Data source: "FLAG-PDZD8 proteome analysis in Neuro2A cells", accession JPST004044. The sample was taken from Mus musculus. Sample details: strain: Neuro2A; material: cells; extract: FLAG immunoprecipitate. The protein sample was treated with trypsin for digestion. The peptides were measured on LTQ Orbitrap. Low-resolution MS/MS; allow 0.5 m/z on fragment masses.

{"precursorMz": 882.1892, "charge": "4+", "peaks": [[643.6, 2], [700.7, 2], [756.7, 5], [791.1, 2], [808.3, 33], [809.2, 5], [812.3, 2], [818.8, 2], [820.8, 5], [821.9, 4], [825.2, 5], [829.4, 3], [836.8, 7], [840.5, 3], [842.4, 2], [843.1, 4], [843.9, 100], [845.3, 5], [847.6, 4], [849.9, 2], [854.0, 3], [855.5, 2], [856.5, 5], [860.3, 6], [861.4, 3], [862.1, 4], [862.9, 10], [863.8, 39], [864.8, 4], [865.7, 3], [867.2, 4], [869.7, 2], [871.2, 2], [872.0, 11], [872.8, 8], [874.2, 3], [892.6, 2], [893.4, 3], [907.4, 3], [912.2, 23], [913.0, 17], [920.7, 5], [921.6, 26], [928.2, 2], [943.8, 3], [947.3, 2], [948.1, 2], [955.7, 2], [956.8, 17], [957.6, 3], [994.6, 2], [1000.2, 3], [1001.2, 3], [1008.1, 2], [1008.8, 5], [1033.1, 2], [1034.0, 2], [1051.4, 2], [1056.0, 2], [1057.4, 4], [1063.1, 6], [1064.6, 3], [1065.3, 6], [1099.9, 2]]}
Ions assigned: 808.3 y15++, 843.9 y16++, 956.8 b18++, 912.2 b17-H2O++, 862.9 b16-H2O++ or b16-NH3++
Candidate: LVQSTDGYAGH(+57.02)VIIETVAPNSPAAM(+15.99)ADLQRGDR (25%); (+57.02)-LVQSTDGYAGHVIIETVAPNSPAAM(+15.99)ADLQRGDR (5%); anything else (70%)